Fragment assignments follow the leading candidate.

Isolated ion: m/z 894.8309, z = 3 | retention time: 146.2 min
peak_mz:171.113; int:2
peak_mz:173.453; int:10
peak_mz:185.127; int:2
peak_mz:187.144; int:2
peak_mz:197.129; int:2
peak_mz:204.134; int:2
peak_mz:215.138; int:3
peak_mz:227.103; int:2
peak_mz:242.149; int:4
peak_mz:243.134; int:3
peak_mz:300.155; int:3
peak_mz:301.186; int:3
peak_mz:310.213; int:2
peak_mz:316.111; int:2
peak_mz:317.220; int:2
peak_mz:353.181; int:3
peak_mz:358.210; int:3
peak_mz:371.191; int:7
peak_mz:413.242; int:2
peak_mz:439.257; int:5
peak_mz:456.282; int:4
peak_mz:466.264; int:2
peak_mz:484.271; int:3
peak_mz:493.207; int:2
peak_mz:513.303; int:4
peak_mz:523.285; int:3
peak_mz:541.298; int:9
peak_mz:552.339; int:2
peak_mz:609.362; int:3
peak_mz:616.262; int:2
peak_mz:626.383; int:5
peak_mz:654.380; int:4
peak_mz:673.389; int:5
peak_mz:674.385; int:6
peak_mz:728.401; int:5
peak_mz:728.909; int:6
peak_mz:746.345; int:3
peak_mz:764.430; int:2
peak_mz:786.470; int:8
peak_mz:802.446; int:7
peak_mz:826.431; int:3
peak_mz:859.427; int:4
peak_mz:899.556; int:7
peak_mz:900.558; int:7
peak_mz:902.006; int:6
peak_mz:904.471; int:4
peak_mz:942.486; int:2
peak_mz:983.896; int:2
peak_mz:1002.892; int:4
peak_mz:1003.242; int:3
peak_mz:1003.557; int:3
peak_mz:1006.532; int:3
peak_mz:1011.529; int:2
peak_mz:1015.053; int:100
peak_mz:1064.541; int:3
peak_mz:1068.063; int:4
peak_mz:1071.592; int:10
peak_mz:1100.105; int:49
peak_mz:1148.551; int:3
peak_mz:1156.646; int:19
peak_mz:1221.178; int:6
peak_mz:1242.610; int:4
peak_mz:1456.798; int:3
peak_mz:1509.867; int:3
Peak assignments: y16 2+ 902.006; y18 2+ 1015.053; y19 2+ 1071.592; y20 2+ 1100.105; y22 2+ 1221.178; b3 242.149; b4 371.191; b5 484.271; b6 541.298; b7 654.380; y18-NH3 2+ 1006.532; b4-H2O 353.181; b5-H2O 466.264; b6-H2O 523.285; a5 456.282; a6 513.303; a7 626.383; internal GL 171.113; internal LE-CO 215.138; internal PE 227.103; internal LE 243.134; internal GLE 300.155; internal GLEL 413.242
Candidates, best first:
1. AGLELGIPEYLVFRQPFPGPGLGVR (90%)
Formula: C127H196N32O32 | Theoretical neutral mass: 2681.4693 Da | Measured neutral mass: 2681.471 Da | Stretches of unproven order: A1-L3, P8-E9, Y10-R25

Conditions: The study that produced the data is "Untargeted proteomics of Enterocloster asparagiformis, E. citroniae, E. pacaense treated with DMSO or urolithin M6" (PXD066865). Sample conditions: material: cell lysate; treatment: vehicle (DMSO); time: 4 h. Peptides were generated by digestion with trypsin. Acquisition instrument: Orbitrap Fusion.